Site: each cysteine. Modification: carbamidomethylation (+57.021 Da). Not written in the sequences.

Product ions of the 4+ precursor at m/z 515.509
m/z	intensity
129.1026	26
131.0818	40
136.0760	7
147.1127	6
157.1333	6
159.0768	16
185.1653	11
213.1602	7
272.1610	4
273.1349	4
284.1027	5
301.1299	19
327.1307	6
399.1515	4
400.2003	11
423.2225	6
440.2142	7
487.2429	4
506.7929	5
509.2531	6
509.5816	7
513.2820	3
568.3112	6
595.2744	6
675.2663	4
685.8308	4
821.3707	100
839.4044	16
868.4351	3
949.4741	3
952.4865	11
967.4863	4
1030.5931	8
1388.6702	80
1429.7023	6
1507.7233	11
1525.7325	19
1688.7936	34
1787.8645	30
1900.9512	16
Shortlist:
- SAIVYHPDNLKPEGDFEK (0.99)
PTMs: none | Calculated monoisotopic mass: 2058.0058 Da | Intensity explained: 87% | Cleavages seen: 10 of 17 | Protein match: Titin isoform X1 (LOC113495447, A0A7E5VNR1) | Protein's organism: Trichoplusia ni
Assignments: 129.1026 y1-H2O+, 131.0818 a2+, 136.0760 Imm-Y, 147.1127 y1+, 159.0768 b2+, 185.1653 int. IV-CO, 213.1602 int. IV, 272.1610 b3+, 273.1349 int. YH-CO, 301.1299 int. YH, 327.1307 int. PDN, 399.1515 int. PEGD, 400.2003 int. VYH, 423.2225 y3+, 440.2142 int. PDNL, 509.2531 y13+++, 513.2820 int. IVYH, 568.3112 int. PDNLK, 595.2744 y5+, 675.2663 int. PEGDFE, 685.8308 y12-H2O++, 821.3707 y7+, 949.4741 y8+, 1388.6702 y12+, 1507.7233 y13-H2O+, 1525.7325 y13+, 1688.7936 y14+, 1787.8645 y15+, 1900.9512 y16+

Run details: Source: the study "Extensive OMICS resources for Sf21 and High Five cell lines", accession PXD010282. The study covers Spodoptera frugiperda and Trichoplusia ni. Conditions of this sample: strain: High Five; material: cells; extract: tryptic peptides, high pH reversed-phase prefractionated; method: MaxQuant Andromeda peak list, HCD FTMS. Proteolytic enzyme: trypsin. Processing: isotope clusters collapsed and converted to charge 1; other peaks left as measured.